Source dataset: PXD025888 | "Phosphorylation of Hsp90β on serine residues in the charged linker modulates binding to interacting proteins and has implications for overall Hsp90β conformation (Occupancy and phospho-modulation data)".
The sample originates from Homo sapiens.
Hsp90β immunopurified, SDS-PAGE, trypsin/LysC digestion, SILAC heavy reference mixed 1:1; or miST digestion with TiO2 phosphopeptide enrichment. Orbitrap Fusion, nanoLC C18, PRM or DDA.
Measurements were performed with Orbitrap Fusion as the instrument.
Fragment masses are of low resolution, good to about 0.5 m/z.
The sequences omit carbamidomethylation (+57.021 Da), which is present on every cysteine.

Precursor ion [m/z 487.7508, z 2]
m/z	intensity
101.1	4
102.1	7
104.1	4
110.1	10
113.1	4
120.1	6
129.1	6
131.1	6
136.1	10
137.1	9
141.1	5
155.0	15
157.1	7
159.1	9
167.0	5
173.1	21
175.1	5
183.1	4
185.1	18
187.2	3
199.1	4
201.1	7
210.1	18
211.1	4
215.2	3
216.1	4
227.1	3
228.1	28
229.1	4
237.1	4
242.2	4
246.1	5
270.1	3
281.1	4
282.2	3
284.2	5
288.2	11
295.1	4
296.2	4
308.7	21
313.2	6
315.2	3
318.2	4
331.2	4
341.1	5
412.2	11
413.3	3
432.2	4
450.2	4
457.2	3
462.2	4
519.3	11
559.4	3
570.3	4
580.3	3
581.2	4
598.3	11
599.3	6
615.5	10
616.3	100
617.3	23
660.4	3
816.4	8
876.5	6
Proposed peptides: {"ASSIPGYNR(+10.01)": "99%"}
Calculated monoisotopic mass: 973.4857 Da | Error: +1.4 ppm | From protein: Exportin-4 (XPO4, Q9C0E2) | Protein positions: 592-600 | Organism: Homo sapiens | Order not fixed by the main ion series: A1-S2, Y7-N8
Fragment matches: a2 at 131.1, immonium Y at 136.1, b2-18 at 141.1, b2 at 159.1, y1 at 185.1, b3-18 at 228.1, b3 at 246.1, y2-18 at 281.1, y5^2 at 308.7, a4 at 331.2, b4-18 at 341.1, y3 at 462.2, y4 at 519.3, y5-18 at 598.3, y5 at 616.3, y5 13C at 617.3, y7 at 816.4